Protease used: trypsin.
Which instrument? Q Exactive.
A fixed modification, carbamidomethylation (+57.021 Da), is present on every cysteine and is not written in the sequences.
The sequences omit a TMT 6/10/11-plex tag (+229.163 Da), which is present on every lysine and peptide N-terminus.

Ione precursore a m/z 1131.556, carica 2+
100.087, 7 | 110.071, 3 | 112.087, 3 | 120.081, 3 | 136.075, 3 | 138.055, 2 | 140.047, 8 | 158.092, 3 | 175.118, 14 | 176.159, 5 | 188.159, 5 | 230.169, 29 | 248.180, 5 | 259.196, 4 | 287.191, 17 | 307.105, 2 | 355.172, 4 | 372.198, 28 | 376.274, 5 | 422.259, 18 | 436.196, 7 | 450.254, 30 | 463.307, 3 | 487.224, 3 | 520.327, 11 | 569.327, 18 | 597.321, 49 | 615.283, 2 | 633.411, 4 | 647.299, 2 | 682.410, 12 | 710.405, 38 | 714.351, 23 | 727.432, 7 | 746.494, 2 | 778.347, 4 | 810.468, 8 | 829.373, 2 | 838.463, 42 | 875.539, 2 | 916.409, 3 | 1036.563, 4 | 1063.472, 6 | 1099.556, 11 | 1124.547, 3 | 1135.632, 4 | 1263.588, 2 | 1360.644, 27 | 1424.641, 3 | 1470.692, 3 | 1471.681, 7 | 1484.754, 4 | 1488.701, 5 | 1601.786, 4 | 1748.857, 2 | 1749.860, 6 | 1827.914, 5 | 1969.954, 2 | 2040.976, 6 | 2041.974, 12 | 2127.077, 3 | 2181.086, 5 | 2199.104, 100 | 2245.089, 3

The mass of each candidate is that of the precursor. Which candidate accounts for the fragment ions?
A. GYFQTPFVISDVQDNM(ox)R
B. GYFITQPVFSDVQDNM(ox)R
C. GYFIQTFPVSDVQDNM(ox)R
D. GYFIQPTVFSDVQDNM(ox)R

GYFIQPTVFSDVQDNM(ox)R, option D.

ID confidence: 0.99
Interpreted peaks: imm R-NH3 at 112.087, imm F at 120.081, imm Y at 136.075, y1-NH3 at 158.092, y1 at 175.118, cleaved tag at 230.169, a1 at 259.196, b1 at 287.191, y3-CH4SO at 372.198, a2 at 422.259, y3 at 436.196, b2 at 450.254, y4-CH4SO at 487.224, a3 at 569.327, b3 at 597.321, y5-CH4SO at 615.283, internal PTVFSD at 647.299, a4 at 682.410, b4 at 710.405, y6-CH4SO at 714.351, y6 at 778.347, a5 at 810.468, y7-CH4SO at 829.373, b5 at 838.463, y8-CH4SO at 916.409, b7 at 1036.563, y9-CH4SO at 1063.472, precursor-CH4SO++ at 1099.556, b8 at 1135.632, y11-CH4SO at 1263.588, y12-CH4SO at 1360.644, y12 at 1424.641, b11 at 1484.754, y13-CH4SO at 1488.701, y14-CH4SO at 1601.786, y15-CH4SO at 1748.857